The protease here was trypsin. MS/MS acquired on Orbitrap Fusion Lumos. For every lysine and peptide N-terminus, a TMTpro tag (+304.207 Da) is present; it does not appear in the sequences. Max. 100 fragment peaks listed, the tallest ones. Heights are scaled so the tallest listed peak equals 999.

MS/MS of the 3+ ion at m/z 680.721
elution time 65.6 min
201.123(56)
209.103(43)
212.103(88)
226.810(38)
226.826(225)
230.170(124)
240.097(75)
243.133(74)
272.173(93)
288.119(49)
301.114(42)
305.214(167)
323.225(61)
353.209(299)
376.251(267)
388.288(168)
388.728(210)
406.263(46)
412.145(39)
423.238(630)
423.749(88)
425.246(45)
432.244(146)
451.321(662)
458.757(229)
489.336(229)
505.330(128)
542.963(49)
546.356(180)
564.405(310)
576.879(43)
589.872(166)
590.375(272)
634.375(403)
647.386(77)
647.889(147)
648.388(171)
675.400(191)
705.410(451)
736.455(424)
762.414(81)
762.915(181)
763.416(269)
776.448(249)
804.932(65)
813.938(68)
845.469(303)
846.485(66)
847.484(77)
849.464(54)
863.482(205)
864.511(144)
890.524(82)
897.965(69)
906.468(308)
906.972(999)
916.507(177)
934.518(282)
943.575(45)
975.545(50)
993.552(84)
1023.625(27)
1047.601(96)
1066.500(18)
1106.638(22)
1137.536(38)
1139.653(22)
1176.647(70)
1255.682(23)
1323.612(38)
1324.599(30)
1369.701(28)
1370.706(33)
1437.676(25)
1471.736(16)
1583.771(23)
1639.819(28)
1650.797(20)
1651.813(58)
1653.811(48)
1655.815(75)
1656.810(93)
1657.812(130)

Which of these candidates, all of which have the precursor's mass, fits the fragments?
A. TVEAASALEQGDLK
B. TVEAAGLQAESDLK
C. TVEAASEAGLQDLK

TVEAASALEQGDLK, option A. Number of matched b and y ions: 15 for A, 7 for B and 8 for C.

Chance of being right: 0.99
What each peak is: {"y1": 451.321, "y2": 564.405, "y4": 736.455, "y5": 864.511, "y6": 993.552, "y7": 1106.638, "b1": 406.263, "b2": 505.330, "b3": 634.375, "b4": 705.410, "b5": 776.448, "b6": 863.482, "b7": 934.518, "b8": 1047.601, "b9": 1176.647, "y5-NH3": 847.484, "y6-H2O": 975.545, "b6-H2O": 845.469, "b7-H2O": 916.507, "QGD internal": 301.114, "intact tag": 305.214}